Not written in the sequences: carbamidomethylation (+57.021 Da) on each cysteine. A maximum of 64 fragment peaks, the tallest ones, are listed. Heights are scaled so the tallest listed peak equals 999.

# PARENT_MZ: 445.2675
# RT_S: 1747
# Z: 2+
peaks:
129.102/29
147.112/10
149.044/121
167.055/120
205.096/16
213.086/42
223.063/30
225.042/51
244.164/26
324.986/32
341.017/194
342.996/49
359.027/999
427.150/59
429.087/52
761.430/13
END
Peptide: KFLWAPK
Confidence in the match: 90%
Mods: none
Elemental formula: C46H68N10O8
Theoretical neutral mass: 888.5222 Da
Matched intensity: 4%
Bond coverage: 3 of 6
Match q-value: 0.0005
Source protein: Cholesterol oxidase (MSMEG_1604, A0QSU5)
Protein positions: 53-59
Species: Mycolicibacterium smegmatis
Precursor neutral mass: 888.520 Da
Stretches of unproven order: F2-A5
Marked peaks: y1-H2O = 129.102 | y2 = 244.164 | y6 = 761.430 | y1 = 147.112

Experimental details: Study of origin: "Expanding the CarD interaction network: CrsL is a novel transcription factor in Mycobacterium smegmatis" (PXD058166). The sample analysed here came from Mycolicibacterium smegmatis. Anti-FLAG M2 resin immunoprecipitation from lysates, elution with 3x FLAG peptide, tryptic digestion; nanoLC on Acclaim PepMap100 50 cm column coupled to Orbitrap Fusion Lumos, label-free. Recorded for this sample: material: cells; genotype: CarD-FLAG; treatment: anhydrotetracycline induction; dose: 1 ng/mL anhydrotetracycline; time: stationary phase (24 h); medium: Middlebrook 7H9 with 0.2% glycerol and 0.05% Tween 80; extract: anti-FLAG immunoprecipitation eluate. Enzyme used for proteolysis: trypsin. The instrument was Orbitrap Fusion Lumos, and the fragmentation method was HCD.